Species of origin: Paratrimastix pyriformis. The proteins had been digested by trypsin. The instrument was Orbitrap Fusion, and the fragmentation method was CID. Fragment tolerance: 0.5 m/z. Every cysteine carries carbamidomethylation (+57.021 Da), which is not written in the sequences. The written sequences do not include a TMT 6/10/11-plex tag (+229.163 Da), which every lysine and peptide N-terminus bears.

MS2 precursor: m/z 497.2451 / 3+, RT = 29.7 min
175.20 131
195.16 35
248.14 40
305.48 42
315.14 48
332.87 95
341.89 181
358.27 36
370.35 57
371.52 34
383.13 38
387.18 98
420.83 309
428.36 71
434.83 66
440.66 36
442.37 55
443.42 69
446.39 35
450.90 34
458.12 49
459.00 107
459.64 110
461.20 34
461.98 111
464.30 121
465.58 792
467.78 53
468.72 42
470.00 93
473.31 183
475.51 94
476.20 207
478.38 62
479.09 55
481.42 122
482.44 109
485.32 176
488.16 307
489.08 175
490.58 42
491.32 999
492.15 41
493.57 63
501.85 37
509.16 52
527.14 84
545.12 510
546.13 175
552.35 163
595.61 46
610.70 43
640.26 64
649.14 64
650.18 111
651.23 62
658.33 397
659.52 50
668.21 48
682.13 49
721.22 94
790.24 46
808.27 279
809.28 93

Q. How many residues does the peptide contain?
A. The peptide is 11 residues long.

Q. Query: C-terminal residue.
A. Residue: arginine (R).

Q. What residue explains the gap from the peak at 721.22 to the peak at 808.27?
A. Measured gap 87.05 versus residue mass 87.03: a match to serine (S).

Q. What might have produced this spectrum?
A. QYEASHGTPDR
How sure: 99%
Not ruled out: none in contention

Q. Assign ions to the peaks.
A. 491.32: precursor-H2O^3+, 545.12: y5, 658.33: b10^2+, 420.83: y8^2+, 488.16: y4, 808.27: b5, 476.20: y9-H2O^2+, 473.31: b6^2+, 341.89: y6^2+, 485.32: y9^2+, 546.13: y5 M+1, 552.35: b8^2+, 175.20: y1, 464.30: b6-H2O^2+, 650.18: b3, 387.18: y3, 721.22: b4, 809.28: b5 M+1, 651.23: b3 M+1, 682.13: y6, 501.85: b7^2+, 358.27: b1

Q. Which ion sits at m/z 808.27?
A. The peak at m/z 808.27 is assigned to b5, which represents the first 5 residues (QYEAS), charge 1+.